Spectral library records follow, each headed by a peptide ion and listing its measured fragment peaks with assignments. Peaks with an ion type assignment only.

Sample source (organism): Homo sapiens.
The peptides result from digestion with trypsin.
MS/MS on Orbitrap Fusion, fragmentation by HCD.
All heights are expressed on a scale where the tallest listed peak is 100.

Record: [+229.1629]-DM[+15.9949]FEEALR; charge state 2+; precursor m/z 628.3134
• 120.080;4 "immonium F"
• 158.092;8 "y1-NH3"
• 175.119;38 "y1"
• 230.170;20 "cleaved tag"
• 271.176;6 "y2-NH3"
• 317.202;13 "a1"
• 345.197;12 "b1"
• 359.239;11 "y3"
• 428.232;4 "b2-CH4SO"
• 488.280;8 "y4"
• 575.302;7 "b3-CH4SO"
• 596.313;100 "parent-CH4SO²⁺"
• 704.344;13 "b4-CH4SO"
• 764.393;5 "y6"
• 833.388;20 "b5-CH4SO"
• 847.430;17 "y7-CH4SO"
• 897.378;4 "b5"
• 904.423;16 "b6-CH4SO"
• 968.414;3 "b6"
Estimated confidence: 99%